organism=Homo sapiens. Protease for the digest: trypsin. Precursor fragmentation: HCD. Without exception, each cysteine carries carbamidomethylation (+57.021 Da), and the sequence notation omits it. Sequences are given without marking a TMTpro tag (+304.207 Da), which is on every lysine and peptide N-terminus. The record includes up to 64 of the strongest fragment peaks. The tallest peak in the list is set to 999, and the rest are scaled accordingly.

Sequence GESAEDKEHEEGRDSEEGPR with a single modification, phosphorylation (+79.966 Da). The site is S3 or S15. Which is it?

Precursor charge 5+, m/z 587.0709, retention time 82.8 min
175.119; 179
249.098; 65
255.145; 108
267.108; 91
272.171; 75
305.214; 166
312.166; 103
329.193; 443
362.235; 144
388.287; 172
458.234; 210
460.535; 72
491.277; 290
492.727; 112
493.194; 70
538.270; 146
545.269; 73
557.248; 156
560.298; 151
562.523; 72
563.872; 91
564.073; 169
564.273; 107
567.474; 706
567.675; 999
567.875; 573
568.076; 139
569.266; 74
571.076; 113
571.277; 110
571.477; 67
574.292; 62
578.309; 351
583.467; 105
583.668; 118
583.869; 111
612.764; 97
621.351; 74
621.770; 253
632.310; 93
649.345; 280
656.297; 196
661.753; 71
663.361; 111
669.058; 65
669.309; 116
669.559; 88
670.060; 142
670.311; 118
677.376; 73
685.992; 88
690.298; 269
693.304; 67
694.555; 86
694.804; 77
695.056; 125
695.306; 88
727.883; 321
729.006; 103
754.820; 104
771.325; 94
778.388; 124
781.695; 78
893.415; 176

The site turns out to be S15: GESAEDKEHEEGRDS[Phospho]EEGPR. Putting the modification on S15 matches b3 at 578.309, b4 at 649.345 and b8++ at 727.883; putting it on S3 does not.

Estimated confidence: 99%
Identified fragments:
175.12	y1
249.10	int(EH-H2O)
255.15	y2-NH3
267.11	int(EH)
272.17	y2
305.21	cleaved tag
312.17	y3-NH3
329.19	y3
362.24	b1
458.23	y4
491.28	b2
492.73	y9-H3PO4++
493.19	y12+++
557.25	y10-H3PO4++
560.30	b3-H2O
567.47	prec-H3PO4^5
567.68	prec-H3PO4^5 13C
567.88	prec-H3PO4^5 13C2
568.08	prec-H3PO4^5 13C3
569.27	y5-H2O
574.29	b10+++
578.31	b3
583.47	prec-H2O^5
583.67	prec-NH3^5
583.87	prec-NH3^5 13C
621.35	a4
621.77	y11-H3PO4++
649.35	b4
656.30	y6-H3PO4
661.75	y11-H2O++
663.36	b7++
677.38	int(EDK)
690.30	y12-H3PO4++
727.88	b8++
754.82	y13-H3PO4++
771.33	y7-H3PO4
778.39	b5
893.42	b6